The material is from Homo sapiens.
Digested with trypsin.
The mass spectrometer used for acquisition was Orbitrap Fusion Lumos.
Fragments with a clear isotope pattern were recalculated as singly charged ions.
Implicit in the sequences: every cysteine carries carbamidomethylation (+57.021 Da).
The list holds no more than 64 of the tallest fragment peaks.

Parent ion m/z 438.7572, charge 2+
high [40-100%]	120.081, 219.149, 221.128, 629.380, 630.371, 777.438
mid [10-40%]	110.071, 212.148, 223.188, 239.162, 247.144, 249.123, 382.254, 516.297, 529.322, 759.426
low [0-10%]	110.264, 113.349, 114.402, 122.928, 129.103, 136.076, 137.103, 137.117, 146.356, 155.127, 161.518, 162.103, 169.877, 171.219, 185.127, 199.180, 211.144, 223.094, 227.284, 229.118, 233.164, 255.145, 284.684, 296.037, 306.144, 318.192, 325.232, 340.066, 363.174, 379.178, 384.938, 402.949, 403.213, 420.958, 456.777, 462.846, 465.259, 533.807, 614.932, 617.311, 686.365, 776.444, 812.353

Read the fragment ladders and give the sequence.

Taking the precursor at m/z 438.7572 with its charge of 2+, we get a neutral mass of 875.500 Da.

y series read C-terminus first; origin at water plus a proton (19.018):
y1 155.127: +136.109 = K(+8.01)
y2 212.148: +57.021 = G
y3 325.232: +113.084 = L/I
y4 382.254: +57.022 = G
y5 529.322: +147.068 = F
y6 630.371: +101.049 = T
y7 777.438: +147.067 = F
Between the last y ion and the whole peptide (MH+): 99.07 = V

The matching sequence is VFTFGLGK(+8.01), which has a calculated mass of 875.500 Da. Caveat: nothing in these steps tells L from I.

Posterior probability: 0.99
Labelled peaks: 120.081 [immonium F] | 137.117 [y1-18] | 155.127 [y1] | 212.148 [y2] | 219.149 [a2] | 221.128 [int. FT-28] | 247.144 [b2] | 249.123 [int. FT] | 306.144 [int. TFG] | 325.232 [y3] | 382.254 [y4] | 529.322 [y5] | 630.371 [y6] | 759.426 [y7-18] | 777.438 [y7]